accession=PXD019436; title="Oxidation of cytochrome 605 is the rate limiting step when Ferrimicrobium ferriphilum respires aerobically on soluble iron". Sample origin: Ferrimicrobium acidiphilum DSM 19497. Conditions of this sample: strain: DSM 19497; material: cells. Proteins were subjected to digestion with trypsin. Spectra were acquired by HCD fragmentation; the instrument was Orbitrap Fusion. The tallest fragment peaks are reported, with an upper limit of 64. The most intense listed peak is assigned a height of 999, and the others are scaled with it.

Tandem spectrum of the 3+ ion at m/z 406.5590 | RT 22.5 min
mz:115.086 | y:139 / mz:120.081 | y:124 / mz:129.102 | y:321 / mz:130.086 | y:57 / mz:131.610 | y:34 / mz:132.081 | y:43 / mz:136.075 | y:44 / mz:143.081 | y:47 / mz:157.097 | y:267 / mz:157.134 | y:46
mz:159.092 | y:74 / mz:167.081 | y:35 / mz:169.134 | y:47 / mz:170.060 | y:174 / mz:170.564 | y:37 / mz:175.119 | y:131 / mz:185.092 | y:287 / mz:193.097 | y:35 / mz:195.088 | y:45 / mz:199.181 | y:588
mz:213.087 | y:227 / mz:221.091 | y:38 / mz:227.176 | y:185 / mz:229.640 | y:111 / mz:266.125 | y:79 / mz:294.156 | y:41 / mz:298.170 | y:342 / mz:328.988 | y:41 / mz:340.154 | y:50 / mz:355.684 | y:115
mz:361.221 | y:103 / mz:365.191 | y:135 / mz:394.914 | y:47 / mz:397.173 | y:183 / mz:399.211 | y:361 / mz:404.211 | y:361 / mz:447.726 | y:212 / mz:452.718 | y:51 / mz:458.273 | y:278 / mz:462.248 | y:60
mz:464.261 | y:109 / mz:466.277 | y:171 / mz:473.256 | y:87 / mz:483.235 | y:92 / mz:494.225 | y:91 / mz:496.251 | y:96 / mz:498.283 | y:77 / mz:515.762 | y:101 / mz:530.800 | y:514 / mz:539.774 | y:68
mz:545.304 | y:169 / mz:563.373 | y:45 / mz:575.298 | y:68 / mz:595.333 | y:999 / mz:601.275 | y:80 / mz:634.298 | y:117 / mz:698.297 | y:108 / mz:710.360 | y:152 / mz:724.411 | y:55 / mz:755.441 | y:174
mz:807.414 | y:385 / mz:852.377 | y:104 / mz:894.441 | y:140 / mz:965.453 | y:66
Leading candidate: LLPSPDPVSHR
Match confidence: 0.99
Mods: none | Molecular formula: C54H88N16O16 | Calculated mass: 1216.6564 Da | Intensity explained: 54% | Cleavages seen: 8 of 10 | From protein: Triosephosphate isomerase (tpiA, A0A0D8FUA2) | Location: 8-18 | Taxon: Ferrimicrobium acidiphilum | Termini: one end was not made by the enzyme
Annotation:
* 595.333 = y5
* 199.181 = a2
* 807.414 = y7
* 399.211 = y3
* 404.211 = y7++
* 298.170 = y5++
* 185.092 = internal PS
* 157.097 = internal PS-CO
* 213.087 = internal PD
* 447.726 = y8++
* 227.176 = b2
* 397.173 = internal PSPD
* 710.360 = y6
* 894.441 = y8
* 175.119 = y1
* 355.684 = y6++
* 496.251 = y9++
* 494.225 = internal PSPDP
* 498.283 = y4
* 167.081 = internal PS-H2O